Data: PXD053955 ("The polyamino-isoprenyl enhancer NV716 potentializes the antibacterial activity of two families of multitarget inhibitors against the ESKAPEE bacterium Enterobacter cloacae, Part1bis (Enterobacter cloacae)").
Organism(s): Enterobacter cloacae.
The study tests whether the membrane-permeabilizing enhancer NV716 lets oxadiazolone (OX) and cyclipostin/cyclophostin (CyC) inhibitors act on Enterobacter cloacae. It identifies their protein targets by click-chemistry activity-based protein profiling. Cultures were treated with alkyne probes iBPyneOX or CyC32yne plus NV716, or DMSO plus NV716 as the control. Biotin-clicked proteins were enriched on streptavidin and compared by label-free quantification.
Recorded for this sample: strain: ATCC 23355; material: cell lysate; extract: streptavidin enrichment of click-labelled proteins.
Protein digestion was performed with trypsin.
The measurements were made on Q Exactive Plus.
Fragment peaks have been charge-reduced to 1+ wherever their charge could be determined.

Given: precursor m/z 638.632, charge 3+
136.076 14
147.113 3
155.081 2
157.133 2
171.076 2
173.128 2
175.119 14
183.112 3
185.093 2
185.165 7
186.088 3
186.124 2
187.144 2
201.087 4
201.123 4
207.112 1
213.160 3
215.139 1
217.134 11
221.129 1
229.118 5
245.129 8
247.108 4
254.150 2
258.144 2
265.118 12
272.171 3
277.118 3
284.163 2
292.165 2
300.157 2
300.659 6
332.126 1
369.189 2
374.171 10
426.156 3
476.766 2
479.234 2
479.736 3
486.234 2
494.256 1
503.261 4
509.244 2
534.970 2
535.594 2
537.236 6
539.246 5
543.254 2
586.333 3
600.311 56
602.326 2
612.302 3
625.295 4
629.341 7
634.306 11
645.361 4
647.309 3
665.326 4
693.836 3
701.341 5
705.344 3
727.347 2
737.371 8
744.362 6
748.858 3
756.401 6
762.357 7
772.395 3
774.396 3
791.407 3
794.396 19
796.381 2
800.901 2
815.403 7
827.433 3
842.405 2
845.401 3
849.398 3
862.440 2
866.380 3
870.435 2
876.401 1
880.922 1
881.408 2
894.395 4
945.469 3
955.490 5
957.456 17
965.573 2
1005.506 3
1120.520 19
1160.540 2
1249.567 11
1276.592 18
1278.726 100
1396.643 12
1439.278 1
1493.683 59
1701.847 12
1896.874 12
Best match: EYKPFEYYGHPQAER
Confidence: 0.99
PTMs: none; Molecular formula: C89H120N22O26; Share of listed intensity explained: 47%; Bond coverage: 10 of 14; Residues whose order the peaks leave open: E1-K3, Q12-E14
Assignments: {"136.076": "imm Y", "175.119": "y1", "201.087": "internal-AE", "217.134": "internal-PF-CO", "245.129": "internal-PF", "265.118": "a2", "277.118": "internal-FE", "292.165": "internal-YK", "300.659": "y5^2", "369.189": "y6^2", "374.171": "internal-PFE", "479.234": "b7^2", "486.234": "y4-NH3", "503.261": "y4", "537.236": "internal-PFEY", "600.311": "y5", "625.295": "y10^2", "647.309": "b5-H2O", "665.326": "b5", "737.371": "y6", "794.396": "b6", "957.456": "b7", "1120.520": "b8", "1249.567": "y10", "1396.643": "y11", "1493.683": "y12"}